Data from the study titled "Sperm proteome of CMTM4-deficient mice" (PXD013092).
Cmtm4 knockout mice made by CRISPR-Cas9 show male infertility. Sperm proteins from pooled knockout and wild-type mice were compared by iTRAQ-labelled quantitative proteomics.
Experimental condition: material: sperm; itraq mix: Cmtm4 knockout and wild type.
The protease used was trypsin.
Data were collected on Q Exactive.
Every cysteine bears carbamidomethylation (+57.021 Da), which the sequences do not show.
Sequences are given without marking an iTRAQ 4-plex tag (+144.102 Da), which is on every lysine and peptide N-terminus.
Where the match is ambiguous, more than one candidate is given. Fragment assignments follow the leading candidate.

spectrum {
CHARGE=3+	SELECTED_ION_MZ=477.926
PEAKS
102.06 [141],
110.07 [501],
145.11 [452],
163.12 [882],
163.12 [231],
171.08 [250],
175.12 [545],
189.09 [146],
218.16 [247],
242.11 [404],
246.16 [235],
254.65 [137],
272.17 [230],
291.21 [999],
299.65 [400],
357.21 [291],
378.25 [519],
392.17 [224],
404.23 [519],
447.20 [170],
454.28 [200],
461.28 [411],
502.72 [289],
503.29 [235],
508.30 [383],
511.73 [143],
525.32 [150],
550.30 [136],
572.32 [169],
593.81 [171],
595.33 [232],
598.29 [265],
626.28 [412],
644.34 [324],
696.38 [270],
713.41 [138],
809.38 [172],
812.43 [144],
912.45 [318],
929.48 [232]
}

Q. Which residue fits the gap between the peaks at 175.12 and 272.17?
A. The spacing of 97.05 matches proline (P), whose residue mass is 97.05.

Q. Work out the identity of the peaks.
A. {"102.06": "Imm-E", "145.11": "whole tag", "175.12": "y1", "218.16": "a1", "246.16": "b1", "254.65": "y4-NH3++", "272.17": "y2", "357.21": "y6++", "404.23": "b3", "503.29": "b4", "508.30": "y4-NH3", "525.32": "y4", "550.30": "y10++", "572.32": "b5-H2O", "593.81": "y11++", "595.33": "y5-NH3", "696.38": "y6-NH3", "713.41": "y6", "912.45": "y8-NH3", "929.48": "y8"}

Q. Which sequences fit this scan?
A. TSAVSETSPRPR
Reliability: 99%
Not ruled out: none in contention

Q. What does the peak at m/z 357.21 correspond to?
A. Assignment for m/z 357.21: y6++, i.e. the last 6 residues (TSPRPR), charge 2+.

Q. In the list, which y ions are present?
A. y1, y2, y4, y6, y8, y10 and y11.